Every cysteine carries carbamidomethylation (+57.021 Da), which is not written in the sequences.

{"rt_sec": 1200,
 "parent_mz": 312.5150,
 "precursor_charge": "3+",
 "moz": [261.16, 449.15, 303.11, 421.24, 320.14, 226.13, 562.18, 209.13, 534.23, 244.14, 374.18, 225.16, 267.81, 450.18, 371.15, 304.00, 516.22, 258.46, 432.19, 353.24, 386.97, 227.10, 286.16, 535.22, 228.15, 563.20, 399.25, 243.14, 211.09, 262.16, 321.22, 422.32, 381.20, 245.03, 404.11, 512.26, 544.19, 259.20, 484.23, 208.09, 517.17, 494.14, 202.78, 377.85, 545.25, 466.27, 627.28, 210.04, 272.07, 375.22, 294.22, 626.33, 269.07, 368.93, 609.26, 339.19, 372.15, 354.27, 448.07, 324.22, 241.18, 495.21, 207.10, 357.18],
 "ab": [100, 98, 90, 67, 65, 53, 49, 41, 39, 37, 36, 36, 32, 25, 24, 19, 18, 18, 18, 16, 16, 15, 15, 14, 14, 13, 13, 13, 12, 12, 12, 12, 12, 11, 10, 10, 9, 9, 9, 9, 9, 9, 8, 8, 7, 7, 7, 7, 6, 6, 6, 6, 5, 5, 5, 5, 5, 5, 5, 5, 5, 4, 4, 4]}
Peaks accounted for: [(261.16, "y2 +NK"), (374.18, "y3 +I"), (244.14, "y4^2 +L"), (386.97, "y6^2 +RE"), (320.14, "b2 +YR"), (449.15, "b3 +E"), (225.16, "b3^2"), (562.18, "b4 +L"), (243.14, "y2-H2O"), (357.18, "y3-NH3"), (303.11, "b2-NH3"), (432.19, "b3-NH3"), (421.24, "a3"), (375.22, "y3 13C"), (450.18, "b3 13C"), (563.20, "b4 13C")]
Peptide call: YRELINK 0.85; else YRELNLK 0.05
Modifications: none; Chemical formula: C42H70N12O12; Theoretical neutral mass: 934.5236 Da; Mass error: -0.5 ppm; Taxon: Bacillus subtilis; Order not fixed by the main ion series: N6-K7

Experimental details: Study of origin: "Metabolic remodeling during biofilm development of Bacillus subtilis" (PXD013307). This one is from Bacillus subtilis subsp. subtilis NCIB 3610 = ATCC 6051 = DSM 10. Experimental condition: strain: NCIB 3610; material: pellicle biofilm cells; time: 32 h. The digest was prepared with trypsin. Fragmentation was carried out by HCD. Low-resolution MS/MS; allow 0.5 m/z on fragment masses.